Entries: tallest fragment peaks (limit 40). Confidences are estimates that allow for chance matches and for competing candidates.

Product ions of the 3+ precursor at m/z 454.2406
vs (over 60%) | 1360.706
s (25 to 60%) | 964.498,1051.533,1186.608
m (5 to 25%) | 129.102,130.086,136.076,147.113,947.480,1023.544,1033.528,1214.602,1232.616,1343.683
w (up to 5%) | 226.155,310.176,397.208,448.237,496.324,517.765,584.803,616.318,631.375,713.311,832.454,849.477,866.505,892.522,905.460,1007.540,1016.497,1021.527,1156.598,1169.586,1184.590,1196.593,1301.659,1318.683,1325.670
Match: RVRVHSNDSYK (confident)
Bonds covered: 5 of 10
Precursor neutral mass: 1359.700 Da
Labelled peaks: 129.102 y1-H2O; 130.086 y1-NH3; 136.076 immonium Y; 147.113 y1; 310.176 y2; 397.208 y3; 448.237 parent-H2O+++; 517.765 b9-NH3++; 631.375 b5-NH3; 713.311 y6; 832.454 b7-NH3; 849.477 b7; 947.480 b8-NH3; 964.498 b8; 1023.544 a9; 1033.528 b9-H2O; 1051.533 b9; 1186.608 y10-H2O; 1196.593 b10-H2O; 1214.602 b10; 1360.706 parent

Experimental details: The sample analysed here came from Homo sapiens. Sample details: strain: Jurkat; material: cells; health: T-cell acute lymphoblastic leukemia; treatment: lysis with Triton X-100; dose: 0.113% (w/v); detergent concentration: high relative to critical micelle concentration; extract: HLA class I immunoprecipitation (W6/32); fraction: pooled odd fractions. Prep note: protease digestion skipped. Spectrometer: Orbitrap Fusion Lumos.